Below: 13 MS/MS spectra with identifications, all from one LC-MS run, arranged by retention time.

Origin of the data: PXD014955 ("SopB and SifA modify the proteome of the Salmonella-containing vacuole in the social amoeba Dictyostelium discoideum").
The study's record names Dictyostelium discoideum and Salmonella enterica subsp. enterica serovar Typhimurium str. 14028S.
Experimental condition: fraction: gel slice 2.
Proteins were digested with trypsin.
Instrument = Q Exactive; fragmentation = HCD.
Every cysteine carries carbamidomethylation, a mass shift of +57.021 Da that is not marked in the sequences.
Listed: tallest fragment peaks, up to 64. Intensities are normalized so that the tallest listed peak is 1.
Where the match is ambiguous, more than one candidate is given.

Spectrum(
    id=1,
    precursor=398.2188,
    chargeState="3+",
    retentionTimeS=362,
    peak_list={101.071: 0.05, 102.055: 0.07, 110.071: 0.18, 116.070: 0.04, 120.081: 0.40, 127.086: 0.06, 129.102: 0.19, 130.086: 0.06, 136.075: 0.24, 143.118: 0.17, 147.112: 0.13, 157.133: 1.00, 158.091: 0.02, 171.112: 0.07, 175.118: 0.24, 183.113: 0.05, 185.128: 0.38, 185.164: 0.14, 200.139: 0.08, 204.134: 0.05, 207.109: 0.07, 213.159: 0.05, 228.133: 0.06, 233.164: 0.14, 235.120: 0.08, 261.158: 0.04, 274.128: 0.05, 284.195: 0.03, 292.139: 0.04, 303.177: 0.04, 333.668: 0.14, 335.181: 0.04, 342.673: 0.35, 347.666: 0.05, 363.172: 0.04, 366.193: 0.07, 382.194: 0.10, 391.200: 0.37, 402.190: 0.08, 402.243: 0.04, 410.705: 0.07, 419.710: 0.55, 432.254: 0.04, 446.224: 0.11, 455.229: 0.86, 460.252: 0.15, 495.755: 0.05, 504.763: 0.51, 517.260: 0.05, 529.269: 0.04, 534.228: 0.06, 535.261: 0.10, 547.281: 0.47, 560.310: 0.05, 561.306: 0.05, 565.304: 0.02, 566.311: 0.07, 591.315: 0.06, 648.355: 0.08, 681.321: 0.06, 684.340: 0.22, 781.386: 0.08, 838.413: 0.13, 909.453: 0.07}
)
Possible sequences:
- ALVAGPHSGVER [99%]
Peak labels: 157.13 a2+, 455.23 y9++, 419.71 y8++, 504.76 y10++, 547.28 y5+, 185.13 b2+, 391.20 y7++, 342.67 y6++, 175.12 y1+, 684.34 y6+, 110.07 immonium H, 143.12 int VA-CO, 460.25 y4+, 333.67 y6-H2O++, 185.16 int LV-CO, 838.41 y8+, 446.22 y9-H2O++, 382.19 y7-H2O++, 781.39 y7+, 235.12 int PH, 171.11 int VA, 410.71 y8-H2O++, 102.06 immonium E, 909.45 y9+, 228.13 int VAG, 495.76 y10-H2O++, 561.31 y11++, 213.16 int LV, 529.27 y5-H2O+, 292.14 int GPH, 284.20 b3+, 158.09 y1-NH3+

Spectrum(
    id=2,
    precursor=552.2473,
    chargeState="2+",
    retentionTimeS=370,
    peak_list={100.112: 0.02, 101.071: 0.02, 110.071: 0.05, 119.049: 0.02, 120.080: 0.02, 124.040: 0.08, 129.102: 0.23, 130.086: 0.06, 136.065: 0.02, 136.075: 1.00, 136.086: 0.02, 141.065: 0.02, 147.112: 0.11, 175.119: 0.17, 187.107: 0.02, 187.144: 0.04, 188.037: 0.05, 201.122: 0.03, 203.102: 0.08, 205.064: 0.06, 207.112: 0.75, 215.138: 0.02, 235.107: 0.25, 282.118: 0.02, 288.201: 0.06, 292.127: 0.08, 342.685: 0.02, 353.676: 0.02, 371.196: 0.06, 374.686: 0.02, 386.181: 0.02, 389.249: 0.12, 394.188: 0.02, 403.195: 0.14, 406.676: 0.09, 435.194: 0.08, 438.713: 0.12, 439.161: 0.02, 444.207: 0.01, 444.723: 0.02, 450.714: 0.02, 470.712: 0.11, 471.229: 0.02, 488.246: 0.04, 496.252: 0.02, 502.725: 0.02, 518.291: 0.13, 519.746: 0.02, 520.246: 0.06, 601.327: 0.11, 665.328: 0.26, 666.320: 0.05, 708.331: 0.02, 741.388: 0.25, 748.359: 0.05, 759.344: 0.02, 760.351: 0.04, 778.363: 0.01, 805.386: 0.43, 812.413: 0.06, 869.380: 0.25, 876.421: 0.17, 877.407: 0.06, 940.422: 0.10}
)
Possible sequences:
- YAGM(ox)M(ox)ETIR [99%]
Peak labels: 136.08 immonium Y, 207.11 a2+, 805.39 y7-CH4SO+, 665.33 y5+, 869.38 y7+, 235.11 b2+, 876.42 y8-CH4SO+, 175.12 y1+, 403.20 y7-CH4SO++, 518.29 y4+, 389.25 y3+, 438.71 y8-CH4SO++, 470.71 y8++, 601.33 y5-CH4SO+, 940.42 y8+, 435.19 y7++, 292.13 b3+, 205.06 int GM(ox), 288.20 y2+, 520.25 precursor-CH4SO++, 748.36 y6-CH4SO+, 187.14 int TI-CO, 439.16 b4+, 215.14 int TI

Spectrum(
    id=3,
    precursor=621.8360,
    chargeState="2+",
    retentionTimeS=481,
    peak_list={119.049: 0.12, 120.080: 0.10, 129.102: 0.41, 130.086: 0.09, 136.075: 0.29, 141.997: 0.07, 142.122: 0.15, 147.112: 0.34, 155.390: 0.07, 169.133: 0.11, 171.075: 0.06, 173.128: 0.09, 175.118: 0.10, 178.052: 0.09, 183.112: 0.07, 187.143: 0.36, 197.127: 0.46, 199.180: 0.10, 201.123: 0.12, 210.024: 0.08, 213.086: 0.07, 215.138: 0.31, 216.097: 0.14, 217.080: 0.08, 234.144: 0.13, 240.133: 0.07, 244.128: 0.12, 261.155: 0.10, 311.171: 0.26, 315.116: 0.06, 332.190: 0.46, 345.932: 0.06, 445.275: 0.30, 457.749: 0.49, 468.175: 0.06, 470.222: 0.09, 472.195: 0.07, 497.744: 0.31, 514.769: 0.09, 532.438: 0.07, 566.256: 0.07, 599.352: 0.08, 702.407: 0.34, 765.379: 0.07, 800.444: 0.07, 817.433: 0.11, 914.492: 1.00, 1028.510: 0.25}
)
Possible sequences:
- LTNPDGTVIANK [99%]
Peak labels: 914.49 y9+, 457.75 y9++, 197.13 b2-H2O+, 332.19 y3+, 129.10 y1-H2O+, 187.14 a2+, 702.41 y7+, 147.11 y1+, 215.14 b2+, 445.28 y4+, 311.17 b3-H2O+, 216.10 int TN, 201.12 int TV, 244.13 y2-NH3+, 817.43 y8+, 261.16 y2+, 470.22 int PDGTV, 173.13 int TV-CO, 130.09 y1-NH3+, 514.77 y10++, 213.09 int PD, 183.11 int TV-H2O

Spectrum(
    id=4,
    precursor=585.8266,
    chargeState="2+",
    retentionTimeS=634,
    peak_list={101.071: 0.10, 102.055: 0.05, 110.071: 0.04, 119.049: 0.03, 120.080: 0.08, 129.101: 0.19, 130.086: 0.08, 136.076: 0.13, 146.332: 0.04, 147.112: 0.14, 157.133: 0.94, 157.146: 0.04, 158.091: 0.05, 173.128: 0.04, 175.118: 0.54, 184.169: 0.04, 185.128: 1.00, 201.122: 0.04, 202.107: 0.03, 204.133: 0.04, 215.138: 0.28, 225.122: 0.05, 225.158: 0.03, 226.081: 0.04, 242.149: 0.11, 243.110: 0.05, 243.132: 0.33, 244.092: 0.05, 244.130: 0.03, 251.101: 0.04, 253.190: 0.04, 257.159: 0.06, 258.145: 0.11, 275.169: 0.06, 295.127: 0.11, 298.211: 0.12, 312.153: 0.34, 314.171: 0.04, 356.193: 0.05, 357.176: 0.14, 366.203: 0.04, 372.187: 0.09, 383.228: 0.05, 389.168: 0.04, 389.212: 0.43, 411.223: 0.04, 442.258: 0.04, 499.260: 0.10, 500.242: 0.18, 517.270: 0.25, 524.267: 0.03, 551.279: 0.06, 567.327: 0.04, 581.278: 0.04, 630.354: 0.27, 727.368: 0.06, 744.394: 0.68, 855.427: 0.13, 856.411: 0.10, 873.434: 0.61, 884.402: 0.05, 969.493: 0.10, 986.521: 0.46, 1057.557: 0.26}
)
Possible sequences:
- LALENLQNQK [99%]
Peak labels: 185.13 b2+, 157.13 a2+, 744.39 y6+, 873.43 y7+, 986.52 y8+, 389.21 y3+, 243.13 int LE, 215.14 int LE-CO, 630.35 y5+, 1057.56 y9+, 517.27 y4+, 129.10 y1-H2O+, 500.24 y4-NH3+, 147.11 y1+, 357.18 int LEN, 855.43 y7-H2O+, 298.21 b3+, 242.15 int LQ, 258.15 y2-NH3+, 969.49 y8-NH3+, 856.41 y7-NH3+, 499.26 y4-H2O+, 101.07 immonium Q, 372.19 y3-NH3+, 130.09 y1-NH3+, 727.37 y6-NH3+, 275.17 y2+, 257.16 y2-H2O+, 225.12 int LE-H2O, 243.11 int QN, 244.09 int EN, 102.06 immonium E, 356.19 int NLQ, 226.08 int EN-H2O, 314.17 int ALE, 524.27 b5-NH3+

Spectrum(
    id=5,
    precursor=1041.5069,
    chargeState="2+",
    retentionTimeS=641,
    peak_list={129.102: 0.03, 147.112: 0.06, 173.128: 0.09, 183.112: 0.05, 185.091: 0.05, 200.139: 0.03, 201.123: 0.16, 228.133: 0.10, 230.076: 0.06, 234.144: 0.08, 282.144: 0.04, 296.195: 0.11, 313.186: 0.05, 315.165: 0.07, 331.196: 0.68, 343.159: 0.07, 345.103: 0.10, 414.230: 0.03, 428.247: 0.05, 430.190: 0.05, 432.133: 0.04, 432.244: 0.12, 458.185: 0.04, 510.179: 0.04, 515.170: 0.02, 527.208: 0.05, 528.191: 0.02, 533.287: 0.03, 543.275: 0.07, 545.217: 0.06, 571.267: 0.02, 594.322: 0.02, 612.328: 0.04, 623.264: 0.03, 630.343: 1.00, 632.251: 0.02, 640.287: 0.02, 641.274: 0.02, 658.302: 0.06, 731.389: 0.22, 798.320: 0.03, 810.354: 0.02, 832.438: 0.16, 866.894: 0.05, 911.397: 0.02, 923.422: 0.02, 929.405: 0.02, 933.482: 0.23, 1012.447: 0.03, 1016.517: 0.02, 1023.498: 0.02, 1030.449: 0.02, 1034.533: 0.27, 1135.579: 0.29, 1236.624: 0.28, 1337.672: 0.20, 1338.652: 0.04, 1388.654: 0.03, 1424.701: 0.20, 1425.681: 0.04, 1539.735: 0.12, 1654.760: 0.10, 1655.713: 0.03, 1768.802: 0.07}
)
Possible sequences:
- LSINDDSTTTTTTTPTTPSK [99%]
Peak labels: 630.34 y6+, 331.20 y3+, 1135.58 y11+, 1236.62 y12+, 1034.53 y10+, 933.48 y9+, 731.39 y7+, 1424.70 y14+, 1337.67 y13+, 832.44 y8+, 201.12 b2+, 432.24 y4+, 1539.74 y15+, 296.20 b3-H2O+, 1654.76 y16+, 345.10 int NDD, 228.13 int IN, 173.13 a2+, 234.14 y2+, 543.28 b5+, 343.16 int IND, 1768.80 y17+, 315.17 int SIN, 230.08 int ND, 147.11 y1+, 658.30 b6+, 430.19 int SIND, 313.19 y3-H2O+, 428.25 b4+, 185.09 int PS, 183.11 b2-H2O+, 612.33 y6-H2O+, 432.13 int NDDS, 458.19 int INDD, 129.10 y1-H2O+, 200.14 int IN-CO, 414.23 y4-H2O+, 533.29 y5+, 641.27 b6-NH3+, 640.29 b6-H2O+, 1016.52 y10-H2O+

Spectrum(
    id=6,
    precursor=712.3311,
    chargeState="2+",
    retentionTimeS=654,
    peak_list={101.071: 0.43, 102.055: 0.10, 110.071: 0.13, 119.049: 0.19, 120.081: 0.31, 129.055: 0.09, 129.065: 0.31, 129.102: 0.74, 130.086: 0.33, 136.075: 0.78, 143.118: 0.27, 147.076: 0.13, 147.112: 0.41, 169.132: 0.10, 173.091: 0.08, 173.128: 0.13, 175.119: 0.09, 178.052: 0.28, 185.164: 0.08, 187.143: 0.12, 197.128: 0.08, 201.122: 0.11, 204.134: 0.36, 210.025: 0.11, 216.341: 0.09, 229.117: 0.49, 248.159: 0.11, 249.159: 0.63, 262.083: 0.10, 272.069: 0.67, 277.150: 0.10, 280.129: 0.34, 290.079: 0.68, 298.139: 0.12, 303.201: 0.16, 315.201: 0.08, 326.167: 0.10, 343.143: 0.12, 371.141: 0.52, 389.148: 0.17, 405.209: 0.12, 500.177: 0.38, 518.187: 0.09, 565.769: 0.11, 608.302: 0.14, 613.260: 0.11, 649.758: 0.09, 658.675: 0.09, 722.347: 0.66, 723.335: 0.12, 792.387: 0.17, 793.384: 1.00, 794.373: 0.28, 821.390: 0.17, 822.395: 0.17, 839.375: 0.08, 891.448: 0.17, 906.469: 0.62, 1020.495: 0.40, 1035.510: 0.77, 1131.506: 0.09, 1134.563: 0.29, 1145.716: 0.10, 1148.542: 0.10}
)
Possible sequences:
- ECVELANSCLTK [99%]
Peak labels: 793.38 y7+, 1035.51 y9+, 129.10 y1-H2O+, 290.08 b2+, 272.07 b2-H2O+, 722.35 y6+, 906.47 y8+, 371.14 b3-H2O+, 229.12 int VE, 147.11 y1+, 500.18 b4-H2O+, 130.09 y1-NH3+, 389.15 b3+, 608.30 y5+, 613.26 b5-H2O+, 201.12 int VE-CO, 248.16 y2+, 102.06 a1+, 262.08 a2+, 518.19 b4+

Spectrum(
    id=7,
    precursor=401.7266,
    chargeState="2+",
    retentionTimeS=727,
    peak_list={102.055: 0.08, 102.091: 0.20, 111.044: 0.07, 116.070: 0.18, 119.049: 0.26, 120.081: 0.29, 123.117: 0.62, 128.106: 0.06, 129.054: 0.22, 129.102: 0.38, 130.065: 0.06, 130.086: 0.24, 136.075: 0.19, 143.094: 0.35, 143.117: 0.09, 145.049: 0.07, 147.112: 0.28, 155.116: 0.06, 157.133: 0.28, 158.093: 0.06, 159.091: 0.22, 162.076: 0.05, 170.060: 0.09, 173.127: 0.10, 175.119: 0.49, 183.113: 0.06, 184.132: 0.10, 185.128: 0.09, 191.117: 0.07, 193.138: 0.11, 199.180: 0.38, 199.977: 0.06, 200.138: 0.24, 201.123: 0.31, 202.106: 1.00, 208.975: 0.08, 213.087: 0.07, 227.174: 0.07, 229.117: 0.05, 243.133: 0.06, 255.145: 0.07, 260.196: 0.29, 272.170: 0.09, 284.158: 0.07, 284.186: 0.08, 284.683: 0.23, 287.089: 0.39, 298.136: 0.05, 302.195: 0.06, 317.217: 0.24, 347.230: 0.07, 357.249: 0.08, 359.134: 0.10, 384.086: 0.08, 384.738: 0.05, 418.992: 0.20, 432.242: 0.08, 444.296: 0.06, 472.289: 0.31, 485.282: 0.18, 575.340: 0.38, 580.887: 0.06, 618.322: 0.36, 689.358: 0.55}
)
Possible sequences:
- IAWDGLK [99%]
Peak labels: 689.36 y6+, 129.10 y1-H2O+, 618.32 y5+, 260.20 y2+, 147.11 y1+, 157.13 a2+, 317.22 y3+, 130.09 y1-NH3+, 159.09 immonium W, 359.13 int WDG, 185.13 b2+, 432.24 y4+

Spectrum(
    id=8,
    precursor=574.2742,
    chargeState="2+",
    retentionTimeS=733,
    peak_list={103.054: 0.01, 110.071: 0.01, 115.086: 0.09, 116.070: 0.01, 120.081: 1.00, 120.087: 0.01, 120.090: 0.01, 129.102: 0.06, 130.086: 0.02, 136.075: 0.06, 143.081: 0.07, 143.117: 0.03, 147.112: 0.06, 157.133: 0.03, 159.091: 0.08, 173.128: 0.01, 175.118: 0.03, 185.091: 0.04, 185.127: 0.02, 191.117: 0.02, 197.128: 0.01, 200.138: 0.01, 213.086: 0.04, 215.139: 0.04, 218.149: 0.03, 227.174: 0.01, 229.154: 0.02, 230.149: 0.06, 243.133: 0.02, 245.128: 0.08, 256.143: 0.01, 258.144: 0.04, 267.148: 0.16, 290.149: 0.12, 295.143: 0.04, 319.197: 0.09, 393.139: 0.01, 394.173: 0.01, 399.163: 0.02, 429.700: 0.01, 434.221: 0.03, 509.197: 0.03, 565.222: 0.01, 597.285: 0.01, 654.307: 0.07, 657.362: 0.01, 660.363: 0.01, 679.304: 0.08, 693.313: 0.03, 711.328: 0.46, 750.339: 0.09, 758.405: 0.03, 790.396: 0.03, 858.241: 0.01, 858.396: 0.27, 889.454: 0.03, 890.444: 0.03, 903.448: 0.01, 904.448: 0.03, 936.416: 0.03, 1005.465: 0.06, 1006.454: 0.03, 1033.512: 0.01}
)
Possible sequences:
- AAFFGGYDTAK [99%]
Peak labels: 120.08 immonium F, 711.33 y7+, 858.40 y8+, 267.15 int FF-CO, 290.15 b3+, 319.20 y3+, 115.09 a2+, 654.31 y6+, 143.08 b2+, 147.11 y1+, 1005.47 y9+, 136.08 immonium Y, 129.10 y1-H2O+, 295.14 int FF, 434.22 y4+, 218.15 y2+, 693.31 y7-H2O+, 130.09 y1-NH3+, 393.14 int GGYD, 597.29 y5+, 429.70 y8++, 200.14 y2-H2O+
Apparently also in the isolation window: DPWAGIDCSK (2+), giving 213.09 b2+, 394.17 y3+, 399.16 b3+, 509.20 y4+, 679.30 y6+, 750.34 y7+, 936.42 y8+

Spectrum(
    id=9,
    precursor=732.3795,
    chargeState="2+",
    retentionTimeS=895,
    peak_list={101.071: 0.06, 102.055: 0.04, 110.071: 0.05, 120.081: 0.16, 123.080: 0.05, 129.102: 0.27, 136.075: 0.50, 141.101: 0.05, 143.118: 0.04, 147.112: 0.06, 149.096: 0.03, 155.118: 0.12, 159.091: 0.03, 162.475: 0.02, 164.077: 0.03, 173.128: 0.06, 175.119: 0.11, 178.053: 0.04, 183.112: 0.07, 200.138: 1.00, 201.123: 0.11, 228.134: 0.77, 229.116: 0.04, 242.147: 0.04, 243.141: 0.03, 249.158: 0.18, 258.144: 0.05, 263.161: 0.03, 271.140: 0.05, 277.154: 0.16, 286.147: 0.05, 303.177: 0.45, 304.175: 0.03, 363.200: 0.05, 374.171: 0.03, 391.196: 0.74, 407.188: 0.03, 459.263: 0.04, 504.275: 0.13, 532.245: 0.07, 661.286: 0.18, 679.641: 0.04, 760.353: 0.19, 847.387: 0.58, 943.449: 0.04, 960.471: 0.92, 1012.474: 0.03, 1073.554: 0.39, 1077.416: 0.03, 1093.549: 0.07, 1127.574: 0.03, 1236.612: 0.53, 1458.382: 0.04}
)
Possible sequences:
- NIYILSVENDQR [99%]
Peak labels: 200.14 a2+, 960.47 y8+, 228.13 b2+, 391.20 b3+, 847.39 y7+, 1236.61 y10+, 136.08 immonium Y, 303.18 y2+, 1073.55 y9+, 760.35 y6+, 661.29 y5+, 249.16 int IY-CO, 277.15 int IY, 504.28 b4+, 201.12 int LS, 175.12 y1+, 183.11 int LS-H2O, 532.25 y4+, 101.07 immonium Q, 173.13 int LS-CO, 363.20 a3+, 286.15 y2-NH3+, 102.06 immonium E, 229.12 int VE, 943.45 y8-NH3+, 374.17 b3-NH3+

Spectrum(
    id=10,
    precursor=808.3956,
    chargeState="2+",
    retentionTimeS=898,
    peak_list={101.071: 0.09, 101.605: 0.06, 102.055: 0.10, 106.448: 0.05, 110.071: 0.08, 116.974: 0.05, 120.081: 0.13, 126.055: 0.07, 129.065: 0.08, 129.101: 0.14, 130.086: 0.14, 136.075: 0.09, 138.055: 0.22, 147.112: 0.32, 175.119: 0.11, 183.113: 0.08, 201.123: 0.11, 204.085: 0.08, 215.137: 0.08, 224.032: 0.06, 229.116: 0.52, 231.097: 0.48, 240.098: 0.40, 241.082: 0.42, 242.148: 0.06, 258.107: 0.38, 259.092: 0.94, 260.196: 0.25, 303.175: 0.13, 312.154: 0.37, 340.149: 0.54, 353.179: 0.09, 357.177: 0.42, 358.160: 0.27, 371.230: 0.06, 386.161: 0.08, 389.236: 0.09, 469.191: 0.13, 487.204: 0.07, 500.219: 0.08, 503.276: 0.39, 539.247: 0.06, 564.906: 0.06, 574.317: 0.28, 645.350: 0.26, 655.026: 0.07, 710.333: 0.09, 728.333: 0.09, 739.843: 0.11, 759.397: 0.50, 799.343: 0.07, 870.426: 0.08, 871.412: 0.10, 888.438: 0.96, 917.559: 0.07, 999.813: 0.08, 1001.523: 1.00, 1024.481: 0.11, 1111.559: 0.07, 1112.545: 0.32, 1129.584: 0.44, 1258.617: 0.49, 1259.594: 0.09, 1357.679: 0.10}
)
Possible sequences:
- EEVEQLENAANELK [99%]
Peak labels: 1001.52 y9+, 888.44 y8+, 259.09 b2+, 340.15 b3-H2O+, 229.12 int EV, 759.40 y7+, 1258.62 y11+, 231.10 a2+, 1129.58 y10+, 357.18 int VEQ, 241.08 b2-H2O+, 240.10 int EQ-H2O, 503.28 y4+, 258.11 int EQ, 147.11 y1+, 1112.55 y10-NH3+, 574.32 y5+, 358.16 b3+, 645.35 y6+, 260.20 y2+, 129.10 y1-H2O+, 130.09 y1-NH3+, 469.19 b4-H2O+, 201.12 int EV-CO, 102.06 a1+, 871.41 y8-NH3+, 1357.68 y12+, 389.24 y3+, 728.33 b6+, 710.33 b6-H2O+, 101.07 immonium Q, 870.43 y8-H2O+, 1111.56 y10-H2O+, 487.20 b4+, 371.23 y3-H2O+, 242.15 int QL

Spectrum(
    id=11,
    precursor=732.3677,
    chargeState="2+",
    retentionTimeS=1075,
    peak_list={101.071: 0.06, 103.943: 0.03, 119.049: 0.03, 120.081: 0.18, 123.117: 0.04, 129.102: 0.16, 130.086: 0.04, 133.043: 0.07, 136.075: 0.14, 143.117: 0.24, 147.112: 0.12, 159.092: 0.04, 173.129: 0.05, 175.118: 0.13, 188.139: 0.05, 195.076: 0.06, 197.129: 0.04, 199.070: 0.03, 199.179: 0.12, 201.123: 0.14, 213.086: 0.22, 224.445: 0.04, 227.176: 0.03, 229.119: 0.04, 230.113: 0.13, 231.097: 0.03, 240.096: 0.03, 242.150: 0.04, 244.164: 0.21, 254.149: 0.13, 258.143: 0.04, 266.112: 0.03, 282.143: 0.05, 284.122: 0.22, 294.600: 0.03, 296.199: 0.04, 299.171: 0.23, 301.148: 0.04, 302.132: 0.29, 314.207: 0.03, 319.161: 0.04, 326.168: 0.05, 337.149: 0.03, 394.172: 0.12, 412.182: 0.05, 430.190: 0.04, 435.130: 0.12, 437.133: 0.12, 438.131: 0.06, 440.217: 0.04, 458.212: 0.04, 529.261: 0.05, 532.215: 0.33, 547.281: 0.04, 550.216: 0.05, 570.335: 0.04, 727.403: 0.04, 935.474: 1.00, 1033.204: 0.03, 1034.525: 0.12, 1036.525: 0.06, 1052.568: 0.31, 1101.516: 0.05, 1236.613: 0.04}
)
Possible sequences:
- (ac)-STAQVPYLNCIR [90%]
Peak labels: 935.47 y7+, 302.13 b3+, 299.17 int AQV, 284.12 b3-H2O+, 213.09 b2-H2O+, 136.08 immonium Y, 175.12 y1+, 1034.53 y8+, 133.04 immonium C(cam), 101.07 immonium Q, 412.18 b4-H2O+, 529.26 b5+, 301.15 int TAQ, 430.19 b4+, 231.10 b2+

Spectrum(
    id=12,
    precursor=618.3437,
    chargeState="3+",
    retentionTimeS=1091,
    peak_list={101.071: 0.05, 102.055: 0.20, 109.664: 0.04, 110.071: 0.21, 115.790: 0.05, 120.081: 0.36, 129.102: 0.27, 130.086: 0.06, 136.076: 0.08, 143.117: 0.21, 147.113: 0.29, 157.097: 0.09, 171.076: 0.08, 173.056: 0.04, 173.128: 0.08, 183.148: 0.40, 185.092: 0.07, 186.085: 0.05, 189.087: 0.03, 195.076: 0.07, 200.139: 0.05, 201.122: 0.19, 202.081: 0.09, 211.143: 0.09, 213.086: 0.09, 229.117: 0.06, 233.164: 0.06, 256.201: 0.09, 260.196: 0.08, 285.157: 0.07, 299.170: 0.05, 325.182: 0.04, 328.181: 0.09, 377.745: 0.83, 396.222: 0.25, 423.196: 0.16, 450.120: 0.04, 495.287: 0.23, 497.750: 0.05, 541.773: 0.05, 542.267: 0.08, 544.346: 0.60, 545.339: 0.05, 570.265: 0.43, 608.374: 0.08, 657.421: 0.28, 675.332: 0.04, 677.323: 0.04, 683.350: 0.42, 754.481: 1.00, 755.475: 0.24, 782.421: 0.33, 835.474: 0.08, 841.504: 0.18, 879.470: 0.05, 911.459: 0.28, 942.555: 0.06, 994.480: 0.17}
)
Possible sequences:
- GDLHFIVETSPIGQVIK [99%]
Peak labels: 754.48 y7+, 377.75 y7++, 544.35 y5+, 570.27 b5+, 683.35 b6+, 183.15 int PI-CO, 120.08 immonium F, 782.42 b7+, 147.11 y1+, 657.42 y6+, 911.46 b8+, 129.10 y1-H2O+, 396.22 int PIGQ, 495.29 int PIGQV, 110.07 immonium H, 102.06 immonium E, 201.12 int DL-CO, 841.50 y8+, 994.48 b9-H2O+, 423.20 b4+, 157.10 int SP-CO, 211.14 int PI, 542.27 a5+, 171.08 int TS-H2O, 608.37 int PIGQVI, 260.20 y2+, 185.09 int SP, 285.16 int GQV, 130.09 y1-NH3+, 942.56 y9+, 229.12 int DL, 299.17 int IGQ, 497.75 b9-H2O++, 101.07 immonium Q, 186.09 int GQ, 173.06 b2+, 189.09 int TS

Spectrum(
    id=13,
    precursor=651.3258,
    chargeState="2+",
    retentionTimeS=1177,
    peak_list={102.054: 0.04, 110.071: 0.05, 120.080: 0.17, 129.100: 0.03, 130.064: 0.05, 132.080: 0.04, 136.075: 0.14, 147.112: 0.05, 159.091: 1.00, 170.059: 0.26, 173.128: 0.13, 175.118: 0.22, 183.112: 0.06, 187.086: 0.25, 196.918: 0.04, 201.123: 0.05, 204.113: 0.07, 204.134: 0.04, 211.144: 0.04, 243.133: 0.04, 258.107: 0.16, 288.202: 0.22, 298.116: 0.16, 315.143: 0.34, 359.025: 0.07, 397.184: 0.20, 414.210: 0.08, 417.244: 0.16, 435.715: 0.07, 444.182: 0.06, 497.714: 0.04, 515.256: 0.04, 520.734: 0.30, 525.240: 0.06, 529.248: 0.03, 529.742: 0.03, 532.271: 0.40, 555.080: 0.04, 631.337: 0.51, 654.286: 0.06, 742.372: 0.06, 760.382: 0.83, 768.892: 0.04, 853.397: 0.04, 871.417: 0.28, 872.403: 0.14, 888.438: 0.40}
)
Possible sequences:
- QVWQEVDELR [95%]
Peak labels: 159.09 immonium W, 760.38 y6+, 631.34 y5+, 888.44 y7+, 532.27 y4+, 315.14 int WQ, 871.42 y7-NH3+, 175.12 y1+, 288.20 y2+, 397.18 b3-NH3+, 417.24 y3+, 258.11 int QE, 414.21 b3+, 435.72 y7-H2O++, 525.24 b4-NH3+, 444.18 int WQE, 742.37 y6-H2O+, 654.29 b5-NH3+, 243.13 int EL, 102.05 immonium E, 529.25 y8-NH3++